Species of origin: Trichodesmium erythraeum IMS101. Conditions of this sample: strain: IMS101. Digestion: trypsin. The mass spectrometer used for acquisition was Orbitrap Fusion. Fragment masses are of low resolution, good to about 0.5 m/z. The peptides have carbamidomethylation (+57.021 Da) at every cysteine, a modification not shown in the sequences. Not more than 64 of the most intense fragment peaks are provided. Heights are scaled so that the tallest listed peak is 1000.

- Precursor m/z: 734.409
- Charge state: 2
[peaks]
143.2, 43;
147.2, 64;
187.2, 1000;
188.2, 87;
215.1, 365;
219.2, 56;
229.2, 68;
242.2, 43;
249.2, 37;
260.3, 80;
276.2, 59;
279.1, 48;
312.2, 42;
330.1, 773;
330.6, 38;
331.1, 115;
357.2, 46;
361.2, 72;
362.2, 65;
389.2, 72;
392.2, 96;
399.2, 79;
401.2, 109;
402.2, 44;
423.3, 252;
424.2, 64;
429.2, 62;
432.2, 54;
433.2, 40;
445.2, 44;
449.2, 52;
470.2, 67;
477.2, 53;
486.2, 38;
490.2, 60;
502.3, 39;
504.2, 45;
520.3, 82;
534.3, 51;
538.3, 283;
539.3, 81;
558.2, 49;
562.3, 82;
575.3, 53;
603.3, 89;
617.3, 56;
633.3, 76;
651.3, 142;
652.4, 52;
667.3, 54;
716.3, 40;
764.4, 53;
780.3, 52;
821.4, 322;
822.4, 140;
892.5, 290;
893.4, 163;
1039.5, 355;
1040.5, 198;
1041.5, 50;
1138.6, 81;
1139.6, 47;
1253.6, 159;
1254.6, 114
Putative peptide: TLDVFAGLIDYLK
Certainty: 0.99
Elemental formula: C70H110N14O20 | Intensity explained: 73% | Bonds covered: 11 of 12 | Taxon: Trichodesmium erythraeum | Precursor neutral mass: 1466.803 Da | Order not fixed by the main ion series: T1-L2
Labelled peaks: 187.2 -> a2; 330.1 -> b3; 215.1 -> b2; 1039.5 -> y9; 821.4 -> y7; 892.5 -> y8; 538.3 -> y4; 423.3 -> y3; 1040.5 -> y9 13C; 893.4 -> y8 13C; 1253.6 -> y11; 651.3 -> y5; 822.4 -> y7 13C; 1254.6 -> y11 13C; 401.2 -> a4; 520.3 -> y4-H2O or y9 2+; 1138.6 -> y10; 539.3 -> y4 13C; 260.3 -> y2; 633.3 -> y5-H2O; 147.2 -> y1; 424.2 -> y3 13C; 429.2 -> b4; 764.4 -> y6; 652.4 -> y5 13C; 558.2 -> b5-H2O; 1139.6 -> y10 13C; 242.2 -> y2-H2O; 312.2 -> b3-H2O